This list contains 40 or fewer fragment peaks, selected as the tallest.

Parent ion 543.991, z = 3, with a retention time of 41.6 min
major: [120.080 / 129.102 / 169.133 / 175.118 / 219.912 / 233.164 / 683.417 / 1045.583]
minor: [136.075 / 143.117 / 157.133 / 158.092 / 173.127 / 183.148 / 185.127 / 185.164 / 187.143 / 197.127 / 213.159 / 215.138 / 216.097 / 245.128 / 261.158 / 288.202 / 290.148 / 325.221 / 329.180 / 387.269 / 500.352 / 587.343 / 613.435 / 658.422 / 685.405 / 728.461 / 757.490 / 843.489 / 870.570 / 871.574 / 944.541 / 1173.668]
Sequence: FLPVKTTN[Deamidated]DLLLVR - high
Modifications: deamidation on N8
Elemental formula: C76H128N18O21
Cleavages seen: 10 of 13
Observed mass: 1628.951 Da
Order not fixed by the main ion series: F1-L2, P3-V4, L12-V13
Interpreted peaks: 175.118 y1 +R, 387.269 y3 +LV, 500.352 y4 +L, 613.435 y5 +L, 728.461 y6 +D, 843.489 y7 +N[Deamidated], 944.541 y8 +T, 1045.583 y9 +T, 1173.668 y10 +K, 587.343 y10^2, 685.405 y12^2 +PV, 261.158 b2 +FL, 158.092 y1-NH3, 233.164 a2, 169.133 int(PV-CO), 185.164 int(LV-CO), 197.127 int(PV), 213.159 int(LV), 325.221 int(PVK), 120.080 imm F

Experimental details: Experimental condition: organism: Homo sapiens; material: ancient dental calculus; protein fraction: insoluble (GuHCl). Protein digestion was performed with trypsin.